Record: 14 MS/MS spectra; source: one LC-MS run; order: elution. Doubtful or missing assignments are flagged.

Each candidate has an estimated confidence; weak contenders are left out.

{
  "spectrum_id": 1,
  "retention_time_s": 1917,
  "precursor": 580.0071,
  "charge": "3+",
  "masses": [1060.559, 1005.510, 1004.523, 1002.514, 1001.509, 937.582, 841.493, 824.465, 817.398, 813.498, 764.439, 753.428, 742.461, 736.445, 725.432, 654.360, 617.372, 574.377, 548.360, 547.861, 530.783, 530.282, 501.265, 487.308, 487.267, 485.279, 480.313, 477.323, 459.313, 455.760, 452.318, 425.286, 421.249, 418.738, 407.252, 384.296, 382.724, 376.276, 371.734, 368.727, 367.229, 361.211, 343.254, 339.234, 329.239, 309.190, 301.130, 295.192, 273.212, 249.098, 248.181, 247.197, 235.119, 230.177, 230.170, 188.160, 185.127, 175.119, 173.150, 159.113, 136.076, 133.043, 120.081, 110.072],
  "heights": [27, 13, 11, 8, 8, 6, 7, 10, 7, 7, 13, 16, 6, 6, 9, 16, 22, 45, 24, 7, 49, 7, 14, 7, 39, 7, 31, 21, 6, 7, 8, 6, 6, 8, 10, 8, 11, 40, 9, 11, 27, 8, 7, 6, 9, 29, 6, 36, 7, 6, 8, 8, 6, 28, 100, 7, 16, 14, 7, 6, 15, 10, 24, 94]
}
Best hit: (tmt)-HIHFVYHPTK(tmt) with an M+1 precursor 99%
Share of listed intensity explained: 47%; Protein: Rho GTPase-activating protein 35 (ARHGAP35, Q9NRY4); Protein positions: 547-556
Fragment ions: 110.072: immonium H | 120.081: immonium F | 136.076: immonium Y | 230.170: cleaved tag | 309.190: b3^2 | 339.234: a1 | 367.229: b1 | 376.276: y1 | 382.724: b4^2 | 452.318: a2 | 459.313: y2-18 | 477.323: y2 | 480.313: b2 | 574.377: y3 | 617.372: b3 | 736.445: a4 | 764.439: b4

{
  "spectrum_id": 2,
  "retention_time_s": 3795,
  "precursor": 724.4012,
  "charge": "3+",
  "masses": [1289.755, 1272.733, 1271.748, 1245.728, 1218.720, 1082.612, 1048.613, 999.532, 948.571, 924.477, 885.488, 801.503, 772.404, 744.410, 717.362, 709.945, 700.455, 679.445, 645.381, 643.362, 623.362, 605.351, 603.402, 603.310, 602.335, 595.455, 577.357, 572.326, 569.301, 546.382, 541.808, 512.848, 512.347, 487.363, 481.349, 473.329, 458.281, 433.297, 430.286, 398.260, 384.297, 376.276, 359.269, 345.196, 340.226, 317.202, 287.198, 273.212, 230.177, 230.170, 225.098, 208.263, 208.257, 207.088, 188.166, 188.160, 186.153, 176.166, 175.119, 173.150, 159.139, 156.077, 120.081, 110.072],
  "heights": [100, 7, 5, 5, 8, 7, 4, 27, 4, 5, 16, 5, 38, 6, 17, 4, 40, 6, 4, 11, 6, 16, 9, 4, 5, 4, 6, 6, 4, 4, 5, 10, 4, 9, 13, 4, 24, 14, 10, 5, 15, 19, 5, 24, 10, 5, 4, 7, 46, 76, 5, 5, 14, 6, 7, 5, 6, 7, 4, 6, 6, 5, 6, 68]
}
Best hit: (tmt)-PASSAEINHSFTPGLGK(tmt) 99%
Share of listed intensity explained: 42%; Protein: Uncharacterized protein KIAA1671 (KIAA1671, Q9BY89); Protein positions: 1262-1278
Fragment ions: 110.072: immonium H | 120.081: immonium F | 230.170: cleaved tag | 376.276: y1 | 398.260: b2 | 433.297: y2 | 546.382: y3 | 572.326: b4 | 603.310: b10-18^2 | 603.402: y4 | 643.362: b5 | 700.455: y5 | 744.410: a6 | 772.404: b6 | 801.503: y6 | 885.488: b7 | 948.571: y7 | 999.532: b8

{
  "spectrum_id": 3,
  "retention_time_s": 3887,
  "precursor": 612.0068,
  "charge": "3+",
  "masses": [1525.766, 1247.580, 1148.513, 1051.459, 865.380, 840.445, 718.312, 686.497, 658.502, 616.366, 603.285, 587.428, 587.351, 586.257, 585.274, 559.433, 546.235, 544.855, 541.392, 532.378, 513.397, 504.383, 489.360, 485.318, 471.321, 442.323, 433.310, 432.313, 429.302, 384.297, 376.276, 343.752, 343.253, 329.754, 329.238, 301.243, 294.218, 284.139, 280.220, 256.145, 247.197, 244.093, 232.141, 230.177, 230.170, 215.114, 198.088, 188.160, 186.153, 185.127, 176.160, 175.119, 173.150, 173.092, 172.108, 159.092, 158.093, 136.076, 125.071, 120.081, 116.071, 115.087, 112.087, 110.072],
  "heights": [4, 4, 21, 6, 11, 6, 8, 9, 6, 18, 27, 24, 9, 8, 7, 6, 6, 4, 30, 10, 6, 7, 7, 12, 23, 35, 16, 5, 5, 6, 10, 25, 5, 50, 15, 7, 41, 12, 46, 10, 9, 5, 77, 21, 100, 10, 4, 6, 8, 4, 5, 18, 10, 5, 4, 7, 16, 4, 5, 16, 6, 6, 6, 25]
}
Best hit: (tmt)-K(tmt)VPWFDQQN(deam)GR 98%
Share of listed intensity explained: 51%; Protein: Histone H1.10 (H1-10, Q92522); Protein positions: 76-86
Fragment ions: 112.087: immonium R-17 | 120.081: immonium F | 158.093: y1-17 | 159.092: immonium W | 175.119: y1 | 215.114: y2-17 | 230.170: cleaved tag | 232.141: y2 | 294.218: b1^2 | 343.752: b2^2 | 485.318: b4^2 | 546.235: int(PWFD) | 559.433: a1 | 586.257: y5-17 | 587.428: b1 | 603.285: y5 | 616.366: b6^2 | 658.502: a2 | 686.497: b2 | 718.312: y6 | 865.380: y7 | 1051.459: y8 | 1148.513: y9 | 1247.580: y10

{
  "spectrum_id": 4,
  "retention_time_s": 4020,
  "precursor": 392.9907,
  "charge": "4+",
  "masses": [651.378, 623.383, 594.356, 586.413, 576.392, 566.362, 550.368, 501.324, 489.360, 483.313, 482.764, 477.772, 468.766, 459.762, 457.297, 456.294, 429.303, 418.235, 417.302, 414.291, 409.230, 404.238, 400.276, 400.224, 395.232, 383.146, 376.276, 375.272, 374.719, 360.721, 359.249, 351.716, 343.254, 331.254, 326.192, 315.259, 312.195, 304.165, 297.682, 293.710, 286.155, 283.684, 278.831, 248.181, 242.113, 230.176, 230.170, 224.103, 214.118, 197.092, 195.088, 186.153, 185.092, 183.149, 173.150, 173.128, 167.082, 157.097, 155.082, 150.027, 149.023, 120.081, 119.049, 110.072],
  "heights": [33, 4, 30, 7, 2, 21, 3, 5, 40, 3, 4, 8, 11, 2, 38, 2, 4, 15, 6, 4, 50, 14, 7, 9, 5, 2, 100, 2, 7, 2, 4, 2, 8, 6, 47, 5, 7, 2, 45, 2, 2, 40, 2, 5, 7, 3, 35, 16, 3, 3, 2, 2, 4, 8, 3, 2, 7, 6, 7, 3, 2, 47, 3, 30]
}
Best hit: (tmt)-LGGHGPSFPLK(tmt) with an M+1 precursor 99%
Share of listed intensity explained: 72%; Protein: X-ray repair cross-complementing protein 5 (XRCC5, P13010); Protein positions: 185-195
Fragment ions: 110.072: immonium H | 120.081: immonium F | 155.082: int(GP) | 157.097: int(PS-28) | 167.082: int(PS-18) | 185.092: int(PS) | 195.088: int(GH) | 224.103: int(GPS-18) | 230.170: cleaved tag | 242.113: int(GPS) | 293.710: y3^2 | 297.682: b4^2 | 315.259: a1 | 326.192: b5^2 | 343.254: b1 | 359.249: y1-17 | 374.719: b6^2 | 376.276: y1 | 400.276: b2 | 418.235: b7^2 | 429.303: a3 | 457.297: b3 | 482.764: b8-18^2 | 489.360: y2 | 566.362: a4 | 586.413: y3 | 594.356: b4 | 623.383: a5 | 651.378: b5

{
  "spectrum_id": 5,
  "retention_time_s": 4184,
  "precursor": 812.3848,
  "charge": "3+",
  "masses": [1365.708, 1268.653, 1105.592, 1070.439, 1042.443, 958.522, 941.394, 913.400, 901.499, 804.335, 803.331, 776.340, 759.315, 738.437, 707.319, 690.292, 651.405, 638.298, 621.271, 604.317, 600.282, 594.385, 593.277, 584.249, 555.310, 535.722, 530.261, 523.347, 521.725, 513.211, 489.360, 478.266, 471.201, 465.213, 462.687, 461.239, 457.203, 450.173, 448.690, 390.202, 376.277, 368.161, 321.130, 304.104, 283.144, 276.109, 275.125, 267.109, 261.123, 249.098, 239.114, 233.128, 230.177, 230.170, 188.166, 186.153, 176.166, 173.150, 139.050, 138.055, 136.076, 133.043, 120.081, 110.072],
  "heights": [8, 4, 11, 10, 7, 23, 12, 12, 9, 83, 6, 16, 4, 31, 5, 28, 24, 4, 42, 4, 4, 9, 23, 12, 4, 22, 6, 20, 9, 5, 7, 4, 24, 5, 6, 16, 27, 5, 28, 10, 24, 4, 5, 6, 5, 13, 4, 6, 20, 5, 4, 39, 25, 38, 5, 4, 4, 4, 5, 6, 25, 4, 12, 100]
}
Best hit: (tmt)-C(cam)AC(cam)S(-h2o)NHEPYFGYSGAFK(tmt) 90%
Share of listed intensity explained: 80%; Protein: Serotransferrin (TF, Q29443); Protein positions: 200-216
Fragment ions: 110.072: immonium H | 120.081: immonium F | 133.043: immonium C(cam) | 136.076: immonium Y | 230.170: cleaved tag | 233.128: int(PY-28) | 239.114: int(HE-28) | 249.098: int(HE-18) | 261.123: int(PY) | 267.109: int(HE) | 321.130: int(S(-h2o)NH) | 368.161: int(YFG) | 376.277: y1 | 390.202: b1 | 450.173: int(S(-h2o)NHE) | 461.239: b2 | 462.687: b6-17^2 | 465.213: int(PYFG) | 471.201: b6^2 | 523.347: y2 | 535.722: b7^2 | 584.249: b8^2 | 593.277: a3 | 594.385: y3 | 621.271: b3 | 651.405: y4 | 690.292: b4 | 738.437: y5 | 759.315: b11-17^2 | 776.340: a5 | 804.335: b5 | 901.499: y6 | 913.400: a6 | 941.394: b6 | 958.522: y7 | 1042.443: a7 | 1070.439: b7 | 1105.592: y8 | 1268.653: y9 | 1365.708: y10

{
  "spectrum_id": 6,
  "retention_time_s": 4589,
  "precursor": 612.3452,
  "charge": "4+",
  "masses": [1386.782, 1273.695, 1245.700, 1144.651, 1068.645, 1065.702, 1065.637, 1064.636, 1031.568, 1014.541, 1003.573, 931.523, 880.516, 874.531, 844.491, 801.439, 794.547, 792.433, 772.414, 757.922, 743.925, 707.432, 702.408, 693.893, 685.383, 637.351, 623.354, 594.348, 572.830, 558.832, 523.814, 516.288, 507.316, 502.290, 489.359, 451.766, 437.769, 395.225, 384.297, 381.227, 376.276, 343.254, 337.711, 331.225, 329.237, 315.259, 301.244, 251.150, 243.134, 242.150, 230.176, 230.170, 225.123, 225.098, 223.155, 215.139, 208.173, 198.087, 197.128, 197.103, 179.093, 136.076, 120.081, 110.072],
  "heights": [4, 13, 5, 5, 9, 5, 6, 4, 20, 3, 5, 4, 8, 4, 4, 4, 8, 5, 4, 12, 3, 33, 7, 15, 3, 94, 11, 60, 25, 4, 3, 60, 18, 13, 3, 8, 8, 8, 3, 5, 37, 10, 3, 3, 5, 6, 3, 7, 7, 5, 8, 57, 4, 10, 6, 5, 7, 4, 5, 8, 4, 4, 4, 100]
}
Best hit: (tmt)-RTSQSLEIELQSHLSMK(tmt) with an M+1 precursor 99%
Share of listed intensity explained: 81%; Protein: Keratin, type I cytoskeletal 20 (KRT20, P35900); Protein positions: 291-307
Fragment ions: 110.072: immonium H | 197.103: int(SH-28) | 215.139: int(LE-28) | 223.155: int(HL-28) | 225.098: int(SH) | 225.123: int(LE-18) | 230.170: cleaved tag | 242.150: int(LQ) | 243.134: int(LE) | 251.150: int(HL) | 376.276: y1 | 395.225: b5^2 | 451.766: b6^2 | 507.316: y2 | 516.288: b7^2 | 572.830: b8^2 | 594.348: y3 | 637.351: b9^2 | 685.383: b4-17 | 693.893: b10^2 | 702.408: b4 | 707.432: y4 | 757.922: b11^2 | 772.414: y11^2 | 792.433: b12-18^2 | 801.439: b12^2 | 844.491: y5 | 931.523: y6 | 1003.573: a7 | 1014.541: b7-17 | 1031.568: b7 | 1144.651: b8 | 1245.700: a9 | 1273.695: b9 | 1386.782: b10

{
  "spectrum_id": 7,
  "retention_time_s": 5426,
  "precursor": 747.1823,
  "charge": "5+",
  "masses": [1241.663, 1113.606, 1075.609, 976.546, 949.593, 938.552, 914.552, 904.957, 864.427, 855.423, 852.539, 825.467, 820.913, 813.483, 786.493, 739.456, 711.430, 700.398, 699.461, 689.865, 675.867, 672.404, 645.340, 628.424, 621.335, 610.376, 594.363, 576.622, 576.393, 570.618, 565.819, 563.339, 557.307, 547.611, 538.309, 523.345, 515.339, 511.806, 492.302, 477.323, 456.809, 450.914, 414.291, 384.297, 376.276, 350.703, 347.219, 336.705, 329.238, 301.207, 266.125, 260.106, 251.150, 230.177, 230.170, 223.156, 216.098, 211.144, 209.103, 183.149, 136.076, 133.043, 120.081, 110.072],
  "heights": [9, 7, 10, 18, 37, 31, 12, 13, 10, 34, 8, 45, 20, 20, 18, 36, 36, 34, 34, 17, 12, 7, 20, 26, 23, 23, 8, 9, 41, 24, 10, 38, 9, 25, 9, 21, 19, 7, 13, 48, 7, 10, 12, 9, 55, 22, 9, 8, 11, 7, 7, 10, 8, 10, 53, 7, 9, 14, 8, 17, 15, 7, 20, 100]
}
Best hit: (tmt)-VYAHIYHQHFDSVMQLQEEAHLNTSFK(tmt) with an M+1 precursor 75%; else (tmt)-VYAHIYHQHFDSVMQLQ(deam)EEAHLNTSFK(tmt) 10%; else (tmt)-VYAHIYHQHFDSVMQ(deam)LQEEAHLNTSFK(tmt) 10%
The 1 Da shift has two readings: isotope or deamidation.
Protein: MOB kinase activator 1A (MOB1A, Q9H8S9); Protein positions: 158-184
Fragment ions (first sequence): 110.072: immonium H | 120.081: immonium F | 136.076: immonium Y | 209.103: int(AH) | 216.098: int(NT) | 223.156: int(HI-28) | 230.170: cleaved tag | 251.150: int(HI) | 260.106: int(MQ) | 266.125: int(HQ) | 329.238: b1 | 350.703: b4^2 | 376.276: y1 | 492.302: b2 | 523.345: y2 | 538.309: y7^2 | 547.611: b11^3 | 557.307: b7^2 | 563.339: b3 | 576.622: b12^3 | 610.376: y3 | 621.335: b8^2 | 672.404: a4 | 689.865: b9^2 | 700.398: b4 | 711.430: y4 | 813.483: b5 | 820.913: b11^2 | 825.467: y5 | 855.423: b12-18^2 | 864.427: b12^2 | 904.957: b13-18^2 | 938.552: y6 | 976.546: b6 | 1075.609: y7 | 1113.606: b7 | 1241.663: b8

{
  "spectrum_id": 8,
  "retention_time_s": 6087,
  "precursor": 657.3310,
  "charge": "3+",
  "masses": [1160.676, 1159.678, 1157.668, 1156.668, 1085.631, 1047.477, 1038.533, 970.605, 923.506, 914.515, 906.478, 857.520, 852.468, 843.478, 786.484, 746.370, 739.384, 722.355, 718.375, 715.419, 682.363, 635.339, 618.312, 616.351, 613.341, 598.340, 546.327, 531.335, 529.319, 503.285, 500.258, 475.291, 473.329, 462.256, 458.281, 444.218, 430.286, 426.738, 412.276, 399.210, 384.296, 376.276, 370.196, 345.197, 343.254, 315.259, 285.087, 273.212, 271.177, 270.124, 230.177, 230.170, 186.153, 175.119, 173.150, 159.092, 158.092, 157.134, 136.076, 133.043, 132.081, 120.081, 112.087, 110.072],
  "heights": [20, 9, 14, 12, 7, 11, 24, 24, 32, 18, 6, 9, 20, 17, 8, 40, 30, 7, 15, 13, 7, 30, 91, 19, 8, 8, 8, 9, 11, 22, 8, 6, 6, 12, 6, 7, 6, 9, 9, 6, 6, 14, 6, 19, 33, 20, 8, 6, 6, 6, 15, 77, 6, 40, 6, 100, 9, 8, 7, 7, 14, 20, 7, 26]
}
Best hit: (tmt)-IC(cam)DQWDALGS(-h2o)LTHSR 90%
Share of listed intensity explained: 62%; Protein: Alpha-actinin-4 (ACTN4, O43707); Protein positions: 498-512
Fragment ions: 110.072: immonium H | 112.087: immonium R-17 | 133.043: immonium C(cam) | 158.092: y1-17 | 159.092: immonium W | 175.119: y1 | 230.170: cleaved tag | 315.259: a1 | 343.254: b1 | 370.196: y7^2 | 399.210: y3 | 426.738: y8^2 | 462.256: y9^2 | 475.291: a2 | 500.258: y4 | 503.285: b2 | 613.341: y5 | 618.312: b3 | 682.363: y6 | 718.375: a4 | 722.355: y7-17 | 739.384: y7 | 746.370: b4 | 852.468: y8 | 906.478: y9-17 | 923.506: y9 | 1038.533: y10 | 1047.477: b6

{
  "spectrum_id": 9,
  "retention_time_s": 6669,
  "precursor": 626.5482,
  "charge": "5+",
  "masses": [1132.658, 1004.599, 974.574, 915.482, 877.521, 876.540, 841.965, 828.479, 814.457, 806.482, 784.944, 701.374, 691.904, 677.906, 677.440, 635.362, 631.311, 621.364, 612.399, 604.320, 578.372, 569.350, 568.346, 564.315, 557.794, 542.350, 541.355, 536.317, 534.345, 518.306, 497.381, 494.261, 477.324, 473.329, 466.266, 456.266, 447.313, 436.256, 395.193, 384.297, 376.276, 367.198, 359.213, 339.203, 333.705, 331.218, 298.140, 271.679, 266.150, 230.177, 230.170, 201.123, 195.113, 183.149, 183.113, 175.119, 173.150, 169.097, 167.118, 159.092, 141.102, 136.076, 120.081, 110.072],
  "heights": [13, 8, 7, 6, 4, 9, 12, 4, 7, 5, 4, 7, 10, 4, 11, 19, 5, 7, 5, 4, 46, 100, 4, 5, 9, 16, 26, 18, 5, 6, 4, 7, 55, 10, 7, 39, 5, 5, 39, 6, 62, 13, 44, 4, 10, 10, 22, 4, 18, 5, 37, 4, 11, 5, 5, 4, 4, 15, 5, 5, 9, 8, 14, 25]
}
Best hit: (tmt)-EPLPPIQQHIWNM(ox)LNPPAEVTTK(tmt) with an M+1 precursor 99%
Share of listed intensity explained: 81%; Protein: X-ray repair cross-complementing protein 5 (XRCC5, P13010); Protein positions: 503-525
Fragment ions: 110.072: immonium H | 141.102: int(PA-28) | 159.092: immonium W | 167.118: int(PP-28) | 169.097: int(PA) | 183.113: int(VT-18) | 195.113: int(PP) | 201.123: int(VT) | 230.170: cleaved tag | 266.150: int(PPA) | 298.140: int(PAE) | 331.218: a1 | 339.203: int(PIQ) | 359.213: b1 | 376.276: y1 | 395.193: int(PPAE) | 436.256: int(PPIQ) | 456.266: b2 | 477.324: y2 | 494.261: int(PPAEV) | 536.317: y8^2 | 541.355: a3 | 564.315: int(PPIQQ) | 569.350: b3 | 578.372: y3 | 604.320: int(PIQQH) | 635.362: b9^2 | 677.440: y4 | 691.904: b10^2 | 701.374: int(PPIQQH) | 784.944: b11^2 | 806.482: y5 | 841.965: b12^2 | 876.540: b6 | 877.521: y6 | 915.482: b13^2 | 974.574: y7 | 1004.599: b7 | 1132.658: b8

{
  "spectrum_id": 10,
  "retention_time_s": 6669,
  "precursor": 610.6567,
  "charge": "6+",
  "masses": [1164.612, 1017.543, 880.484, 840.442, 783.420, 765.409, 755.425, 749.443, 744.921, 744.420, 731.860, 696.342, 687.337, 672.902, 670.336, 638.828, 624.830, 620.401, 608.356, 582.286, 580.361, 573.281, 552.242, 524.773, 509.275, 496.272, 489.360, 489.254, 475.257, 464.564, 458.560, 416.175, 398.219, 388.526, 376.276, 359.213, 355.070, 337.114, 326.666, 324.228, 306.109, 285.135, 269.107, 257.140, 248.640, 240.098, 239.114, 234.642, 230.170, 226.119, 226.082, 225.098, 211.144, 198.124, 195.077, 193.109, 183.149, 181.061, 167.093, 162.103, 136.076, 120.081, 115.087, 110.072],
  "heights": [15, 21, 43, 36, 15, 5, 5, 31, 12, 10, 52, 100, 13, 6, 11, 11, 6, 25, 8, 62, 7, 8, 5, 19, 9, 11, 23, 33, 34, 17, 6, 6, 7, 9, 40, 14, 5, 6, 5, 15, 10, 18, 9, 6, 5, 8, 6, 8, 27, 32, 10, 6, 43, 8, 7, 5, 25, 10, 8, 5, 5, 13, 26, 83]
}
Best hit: (tmt)-EHSSLGHADLDALQQNPQPLIFHMEMLK(tmt) with an M+1 precursor 98%
Share of listed intensity explained: 84%; Protein: AH receptor-interacting protein (AIP, O00170); Protein positions: 129-156
Fragment ions: 110.072: immonium H | 120.081: immonium F | 183.149: int(PL-28) | 198.124: int(PQ-28) | 211.144: int(PL) | 225.098: int(HS) | 226.119: int(PQ) | 230.170: cleaved tag | 248.640: b2^2 | 257.140: int(FH-28) | 269.107: int(HM) | 285.135: int(FH) | 324.228: int(PLI) | 326.666: b4-18^2 | 359.213: b1 | 376.276: y1 | 388.526: b9^3 | 398.219: int(IFH) | 416.175: int(FHM) | 464.564: b11^3 | 489.254: b7^2 | 489.360: y2 | 496.272: b2 | 509.275: y6^2 | 524.773: b8^2 | 573.281: b9-18^2 | 582.286: b9^2 | 608.356: int(PLIFH) | 620.401: y3 | 638.828: b10^2 | 670.336: b4 | 687.337: b11-18^2 | 696.342: b11^2 | 731.860: b12^2 | 744.420: y10^2 | 744.921: y10^2 13C | 749.443: y4 | 755.425: a5 | 765.409: b5-18 | 783.420: b5 | 840.442: b6 | 880.484: y5 | 1017.543: y6 | 1164.612: y7

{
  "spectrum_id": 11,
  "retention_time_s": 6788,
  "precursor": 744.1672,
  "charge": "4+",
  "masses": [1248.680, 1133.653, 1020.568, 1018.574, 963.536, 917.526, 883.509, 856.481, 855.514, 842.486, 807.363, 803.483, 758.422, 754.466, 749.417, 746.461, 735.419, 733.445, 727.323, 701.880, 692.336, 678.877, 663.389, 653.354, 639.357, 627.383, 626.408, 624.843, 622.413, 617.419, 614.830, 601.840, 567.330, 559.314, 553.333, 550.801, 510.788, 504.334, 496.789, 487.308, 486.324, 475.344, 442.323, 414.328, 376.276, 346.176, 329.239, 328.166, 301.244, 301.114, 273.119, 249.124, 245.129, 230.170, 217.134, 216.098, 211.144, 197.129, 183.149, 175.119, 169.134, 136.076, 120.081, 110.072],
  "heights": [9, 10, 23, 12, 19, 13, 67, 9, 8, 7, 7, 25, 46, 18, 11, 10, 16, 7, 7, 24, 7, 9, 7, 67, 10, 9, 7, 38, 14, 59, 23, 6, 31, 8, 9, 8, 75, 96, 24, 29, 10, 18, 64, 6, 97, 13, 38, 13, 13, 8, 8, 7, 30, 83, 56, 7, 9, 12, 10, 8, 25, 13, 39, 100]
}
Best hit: (tmt)-VIPSQEHLN(deam)GPLPVPFTNGEIQK(tmt) 99%
Share of listed intensity explained: 85%; Protein: Na(+)/H(+) exchange regulatory cofactor NHE-RF1 (NHERF1, O14745); Protein positions: 244-266
Fragment ions: 110.072: immonium H | 120.081: immonium F | 169.134: int(PV-28) | 183.149: int(IP-28) | 197.129: int(PV) | 211.144: int(IP) | 216.098: int(SQ) | 217.134: int(PF-28) | 230.170: cleaved tag | 245.129: int(PF) | 249.124: int(FT) | 273.119: int(TNG) | 301.114: int(NGE) | 301.244: a1 | 328.166: int(PFT-18) | 329.239: b1 | 346.176: int(PFT) | 376.276: y1 | 414.328: a2 | 442.323: b2 | 486.324: y2-18 | 487.308: y2-17 | 504.334: y2 | 510.788: b7^2 | 567.330: b8^2 | 617.419: y3 | 624.843: b9^2 | 626.408: b4 | 653.354: b10^2 | 692.336: int(PSQEHL) | 701.880: b11^2 | 746.461: y4 | 749.417: b12-18^2 | 754.466: b5 | 758.422: b12^2 | 803.483: y5 | 855.514: a6 | 856.481: b14^2 | 883.509: b6 | 917.526: y6 | 1018.574: y7 | 1020.568: b7 | 1133.653: b8 | 1248.680: b9

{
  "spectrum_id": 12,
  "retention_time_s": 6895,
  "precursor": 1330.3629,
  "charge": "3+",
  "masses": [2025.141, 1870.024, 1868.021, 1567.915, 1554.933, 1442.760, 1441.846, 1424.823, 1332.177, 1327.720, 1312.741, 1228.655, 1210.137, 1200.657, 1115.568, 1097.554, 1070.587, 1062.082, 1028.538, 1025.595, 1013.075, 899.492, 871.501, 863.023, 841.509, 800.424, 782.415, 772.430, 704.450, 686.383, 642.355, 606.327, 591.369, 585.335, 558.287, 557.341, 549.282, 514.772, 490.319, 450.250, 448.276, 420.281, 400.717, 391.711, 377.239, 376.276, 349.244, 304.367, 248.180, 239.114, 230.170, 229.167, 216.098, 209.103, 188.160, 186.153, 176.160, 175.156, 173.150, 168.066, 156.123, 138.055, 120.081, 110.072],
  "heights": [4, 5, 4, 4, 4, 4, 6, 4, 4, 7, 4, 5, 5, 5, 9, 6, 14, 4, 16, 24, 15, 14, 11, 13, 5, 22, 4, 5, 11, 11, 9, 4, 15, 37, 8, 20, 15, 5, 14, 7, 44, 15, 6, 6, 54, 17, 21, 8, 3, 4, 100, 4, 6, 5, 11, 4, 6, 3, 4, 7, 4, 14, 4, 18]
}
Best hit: (tmt)-FAHTNVESLVNEYDDNGEGIILFRPSHLTNK(tmt) with an M+1 precursor 98%
Share of listed intensity explained: 85%; Protein: Protein disulfide-isomerase A3 (PDIA3, P30101); Protein positions: 184-214
Fragment ions: 110.072: immonium H | 120.081: immonium F | 209.103: int(AH) | 216.098: int(TN) | 230.170: cleaved tag | 239.114: int(HT) | 349.244: a1 | 376.276: y1 | 377.239: b1 | 391.711: b5-18^2 | 400.717: b5^2 | 420.281: a2 | 448.276: b2 | 450.250: b6^2 | 490.319: y2 | 514.772: b7^2 | 549.282: b8-18^2 | 557.341: a3 | 558.287: b8^2 | 585.335: b3 | 591.369: y3 | 686.383: b4 | 704.450: y4 | 772.430: a5 | 782.415: b5-18 | 800.424: b5 | 841.509: y5 | 863.023: y13^2 | 871.501: a6 | 899.492: b6 | 1013.075: y16^2 | 1025.595: y7 | 1028.538: b7 | 1062.082: y17-17^2 | 1070.587: y17^2 | 1097.554: b8-18 | 1115.568: b8 | 1200.657: a9 | 1228.655: b9 | 1327.720: b10 | 1424.823: y10-17 | 1441.846: y10 | 1554.933: y11 | 2025.141: y16

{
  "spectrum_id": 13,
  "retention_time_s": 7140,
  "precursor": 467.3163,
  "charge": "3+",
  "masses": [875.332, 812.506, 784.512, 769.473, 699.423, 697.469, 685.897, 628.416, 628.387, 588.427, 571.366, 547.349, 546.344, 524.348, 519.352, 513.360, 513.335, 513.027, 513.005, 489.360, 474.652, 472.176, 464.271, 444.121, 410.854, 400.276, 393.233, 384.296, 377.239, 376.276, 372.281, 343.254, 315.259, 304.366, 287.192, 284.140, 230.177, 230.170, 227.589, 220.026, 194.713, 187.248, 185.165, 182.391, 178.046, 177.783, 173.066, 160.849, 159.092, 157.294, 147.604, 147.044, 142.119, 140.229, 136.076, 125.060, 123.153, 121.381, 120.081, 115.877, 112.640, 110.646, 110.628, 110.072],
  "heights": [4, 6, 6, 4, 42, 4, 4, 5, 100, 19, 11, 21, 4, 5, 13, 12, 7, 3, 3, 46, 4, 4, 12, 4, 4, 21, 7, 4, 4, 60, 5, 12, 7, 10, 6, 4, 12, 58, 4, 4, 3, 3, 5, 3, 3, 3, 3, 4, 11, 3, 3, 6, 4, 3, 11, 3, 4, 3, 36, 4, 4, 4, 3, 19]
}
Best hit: (tmt)-GLLN(deam)AIVIK(tmt) 99%
Share of listed intensity explained: 53%; Protein: Ornithine aminotransferase, mitochondrial (OAT, P04181); Protein positions: 375-383
Fragment ions: 230.170: cleaved tag | 287.192: b1 | 372.281: a2 | 376.276: y1 | 400.276: b2 | 489.360: y2 | 513.360: b3 | 588.427: y3 | 628.387: b4 | 699.423: b5 | 784.512: a6 | 812.506: b6

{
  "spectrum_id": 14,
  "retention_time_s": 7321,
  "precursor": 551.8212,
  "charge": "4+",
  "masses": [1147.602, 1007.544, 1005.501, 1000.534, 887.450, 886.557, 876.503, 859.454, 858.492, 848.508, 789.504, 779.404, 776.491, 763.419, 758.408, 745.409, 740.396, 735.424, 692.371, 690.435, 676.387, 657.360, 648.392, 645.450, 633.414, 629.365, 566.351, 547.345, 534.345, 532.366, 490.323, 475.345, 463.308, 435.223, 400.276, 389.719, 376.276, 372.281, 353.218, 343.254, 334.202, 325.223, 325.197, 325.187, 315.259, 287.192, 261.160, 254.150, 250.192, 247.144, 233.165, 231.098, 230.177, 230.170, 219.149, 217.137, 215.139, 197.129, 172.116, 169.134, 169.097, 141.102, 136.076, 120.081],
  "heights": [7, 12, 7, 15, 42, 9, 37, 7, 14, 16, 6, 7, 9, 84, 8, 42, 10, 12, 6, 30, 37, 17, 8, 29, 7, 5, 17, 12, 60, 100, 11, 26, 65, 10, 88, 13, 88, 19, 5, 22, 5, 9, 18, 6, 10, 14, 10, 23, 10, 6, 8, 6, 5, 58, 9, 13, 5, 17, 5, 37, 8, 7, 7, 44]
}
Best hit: (tmt)-GLPC(cam)TELFVAPVGVASK(tmt) with an M+1 precursor 99%
Share of listed intensity explained: 47%; Protein: Ladinin-1 (LAD1, O00515); Protein positions: 425-441
Fragment ions: 120.081: immonium F | 230.170: cleaved tag | 254.150: int(PVG) | 287.192: b1 | 325.187: int(APVG) | 353.218: int(PVGV) | 372.281: a2 | 376.276: y1 | 400.276: b2 | 463.308: y2 | 534.345: y3 | 629.365: a4 | 633.414: y4 | 657.360: b4 | 690.435: y5 | 740.396: b5-18 | 758.408: b5 | 789.504: y6 | 859.454: a6 | 886.557: y7 | 887.450: b6 | 1000.534: b7 | 1147.602: b8

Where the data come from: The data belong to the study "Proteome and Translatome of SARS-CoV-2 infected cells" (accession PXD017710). The analysed material came from Homo sapiens. The sample: run type: fraction series; material: cells; fraction: 7. The protease used was trypsin. MS instrument: Q Exactive HF | fragmentation: HCD.